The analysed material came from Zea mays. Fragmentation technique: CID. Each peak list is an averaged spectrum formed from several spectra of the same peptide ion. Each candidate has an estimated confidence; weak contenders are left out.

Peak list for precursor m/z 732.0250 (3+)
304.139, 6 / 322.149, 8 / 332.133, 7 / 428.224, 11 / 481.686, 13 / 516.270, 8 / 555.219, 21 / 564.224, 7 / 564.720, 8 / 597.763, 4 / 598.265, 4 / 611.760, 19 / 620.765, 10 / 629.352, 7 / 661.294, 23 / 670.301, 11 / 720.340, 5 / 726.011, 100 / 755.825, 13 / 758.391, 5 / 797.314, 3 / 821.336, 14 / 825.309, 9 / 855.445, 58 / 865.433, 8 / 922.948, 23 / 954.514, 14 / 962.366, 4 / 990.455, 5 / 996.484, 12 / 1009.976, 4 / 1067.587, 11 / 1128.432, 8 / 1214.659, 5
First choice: W[Oxidation]FDTNYHFIVPELGPNTK, secure, 99%
Mods: oxidation on W1 | Chemical formula: C104H144N24O29 | Calculated monoisotopic mass: 2193.0531 Da | Share of listed intensity explained: 86% | Cleavages seen: 10 of 17 | Stretches of unproven order: T4-H7, G14-K18
Annotated peaks: y5 516.270, y6 629.352, y7 758.391, y8 855.445, y8++ 428.224, y9 954.514, y10 1067.587, y11 1214.659, y15++ 865.433, y16++ 922.948, y17++ 996.484, b8++ 564.224, b9++ 620.765, b10++ 670.301, b2-H2O 332.133, b6-H2O 825.309, b7-H2O 962.366, b7-H2O++ 481.686, b8-H2O++ 555.219, b9-H2O++ 611.760, b10-H2O++ 661.294, a2 322.149, precursor-H2O+++ 726.011, b8++ isotope 564.720